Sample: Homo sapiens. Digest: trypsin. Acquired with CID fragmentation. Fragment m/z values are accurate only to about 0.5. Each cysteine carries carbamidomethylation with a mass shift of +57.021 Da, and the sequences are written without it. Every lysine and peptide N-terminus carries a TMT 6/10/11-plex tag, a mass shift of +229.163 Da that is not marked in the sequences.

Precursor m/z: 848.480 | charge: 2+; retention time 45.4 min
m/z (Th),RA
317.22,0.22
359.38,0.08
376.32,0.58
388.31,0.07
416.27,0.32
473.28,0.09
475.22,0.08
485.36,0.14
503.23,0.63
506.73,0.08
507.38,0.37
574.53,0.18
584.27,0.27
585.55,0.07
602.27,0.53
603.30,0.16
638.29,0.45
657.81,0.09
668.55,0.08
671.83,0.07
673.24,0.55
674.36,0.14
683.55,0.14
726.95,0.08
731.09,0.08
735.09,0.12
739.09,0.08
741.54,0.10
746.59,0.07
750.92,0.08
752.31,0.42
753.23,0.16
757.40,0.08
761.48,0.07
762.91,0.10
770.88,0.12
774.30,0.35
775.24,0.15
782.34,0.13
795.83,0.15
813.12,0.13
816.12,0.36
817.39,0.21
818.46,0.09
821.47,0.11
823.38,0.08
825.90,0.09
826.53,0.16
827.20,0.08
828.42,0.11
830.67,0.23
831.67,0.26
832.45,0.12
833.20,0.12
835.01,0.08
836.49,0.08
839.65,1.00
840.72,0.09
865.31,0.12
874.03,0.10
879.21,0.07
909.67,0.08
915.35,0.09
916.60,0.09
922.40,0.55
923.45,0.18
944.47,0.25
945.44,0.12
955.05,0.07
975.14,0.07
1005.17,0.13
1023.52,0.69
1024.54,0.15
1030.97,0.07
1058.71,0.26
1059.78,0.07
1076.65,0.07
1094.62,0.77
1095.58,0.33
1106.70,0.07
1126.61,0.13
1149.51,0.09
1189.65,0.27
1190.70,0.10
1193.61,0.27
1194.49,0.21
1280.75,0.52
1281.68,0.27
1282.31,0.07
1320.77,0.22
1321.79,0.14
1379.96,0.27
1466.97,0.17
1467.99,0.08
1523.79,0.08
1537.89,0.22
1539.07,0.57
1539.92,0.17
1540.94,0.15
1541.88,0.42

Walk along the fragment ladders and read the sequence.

A precursor at m/z 848.480 with charge 2+ means a neutral mass of 1694.945 Da.

y ions read from the C-terminal end; the starting point is water plus a proton (19.018):
y1 376.32: +357.30 = K(+229.16)
y2 507.38: +131.06 = M
y3 638.29: +130.91 = M
y4 752.31: +114.02 = N
y5 865.31: +113.00 = L/I
y6 922.40: +57.09 = G
y7 1023.52: +101.12 = T
y8 1094.62: +71.10 = A
y9 1193.61: +98.99 = V
y10 1280.75: +87.14 = S
y11 1379.96: +99.21 = V
Whole peptide (MH+) minus the last y ion: 315.99 = S with the terminal +229.16

b ions in order from the N-terminus, measured from a proton (1.007):
b1 317.22: +316.21 = S with the terminal +229.16
b2 416.27: +99.05 = V
b3 503.23: +86.96 = S
b4 602.27: +99.04 = V
b5 673.24: +70.97 = A
b6 774.30: +101.06 = T
b8 944.47: +170.17 = a gap that may be A + V, or G + L/I (this step gives no order)
b9 1058.71: +114.24 = N
b10 1189.65: +130.94 = M
b11 1320.77: +131.12 = M
From: last b ion; to: whole peptide (MH+ - H2O); difference: 357.17 = K(+229.16)

It matches SVSVATGLNMMK, which is 1694.946 Da by calculation. Caveat: nothing in these steps tells L from I.

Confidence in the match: near certain
Peaks accounted for: y1 at 376.32, y2 at 507.38, y3 at 638.29, y4 at 752.31, y5 at 865.31, y6 at 922.40, y7 at 1023.52, y8 at 1094.62, y9 at 1193.61, y10 at 1280.75, y11 at 1379.96, b1 at 317.22, b2 at 416.27, b3 at 503.23, b4 at 602.27, b5 at 673.24, b6 at 774.30, b8 at 944.47, b9 at 1058.71, b10 at 1189.65, b11 at 1320.77, y1-NH3 at 359.38, y8-H2O at 1076.65, b3-H2O at 485.36, b4-H2O at 584.27, a2 at 388.31, a3 at 475.22, a6 at 746.59, prec-H2O++ at 839.65, b4 M+1 at 603.30, b5 M+1 at 674.36, y4 M+1 at 753.23, b6 M+1 at 775.24, y6 M+1 at 923.45, b8 M+1 at 945.44, y7 M+1 at 1024.54, b9 M+1 at 1059.78, y8 M+1 at 1095.58, b10 M+1 at 1190.70, y9 M+1 at 1194.49, y10 M+1 at 1281.68, b11 M+1 at 1321.79